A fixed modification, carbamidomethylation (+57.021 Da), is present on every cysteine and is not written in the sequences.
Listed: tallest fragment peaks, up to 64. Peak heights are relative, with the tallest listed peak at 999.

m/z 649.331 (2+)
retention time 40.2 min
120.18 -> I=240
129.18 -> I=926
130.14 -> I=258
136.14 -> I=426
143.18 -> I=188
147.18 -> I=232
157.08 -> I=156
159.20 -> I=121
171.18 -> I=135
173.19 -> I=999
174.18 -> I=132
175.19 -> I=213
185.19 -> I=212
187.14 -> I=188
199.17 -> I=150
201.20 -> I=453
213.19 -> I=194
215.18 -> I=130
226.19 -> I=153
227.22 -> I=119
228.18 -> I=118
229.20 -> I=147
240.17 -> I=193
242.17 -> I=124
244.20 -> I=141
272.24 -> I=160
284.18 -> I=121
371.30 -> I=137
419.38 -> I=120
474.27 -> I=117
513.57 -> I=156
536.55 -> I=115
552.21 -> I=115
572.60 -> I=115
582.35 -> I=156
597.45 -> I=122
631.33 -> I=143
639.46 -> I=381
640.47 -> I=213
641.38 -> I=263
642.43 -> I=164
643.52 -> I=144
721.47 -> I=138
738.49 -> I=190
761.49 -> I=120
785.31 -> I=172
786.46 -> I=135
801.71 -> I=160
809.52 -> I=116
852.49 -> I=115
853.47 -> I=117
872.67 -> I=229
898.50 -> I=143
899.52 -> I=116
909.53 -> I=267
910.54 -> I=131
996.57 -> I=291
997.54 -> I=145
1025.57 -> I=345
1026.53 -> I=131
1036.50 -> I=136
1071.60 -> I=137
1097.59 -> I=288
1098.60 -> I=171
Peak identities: 175.19 is y1, 272.24 is y2, 419.38 is y3, 582.35 is y4, 639.46 is y5, 738.49 is y6, 852.49 is y7, 909.53 is y8, 996.57 is y9, 1097.59 is y10, 201.20 is b2, 721.47 is y6-NH3, 284.18 is b3-H2O, 371.30 is b4-H2O, 641.38 is b7-H2O, 173.19 is a2, 120.18 is imm. F, 136.14 is imm. Y, 910.54 is y8 iso1, 997.54 is y9 iso1, 1098.60 is y10 iso1
Sequences that fit:
- SLTSGNVGYFPR	99%
PTMs: none; Elemental formula: C58H88N16O18; Monoisotopic mass: 1296.6463 Da; Matched intensity: 42%; Cleavages seen: 10 of 11

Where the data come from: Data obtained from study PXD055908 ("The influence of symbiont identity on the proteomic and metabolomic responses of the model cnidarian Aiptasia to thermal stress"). Taxonomy: Exaiptasia diaphana. Recorded for this sample: material: host tissue fraction (symbionts removed). Digestion protease: trypsin. The measurements used Orbitrap Fusion Lumos as the mass spectrometer and HCD for fragmentation. The fragment scans are low resolution (about ±0.5 m/z).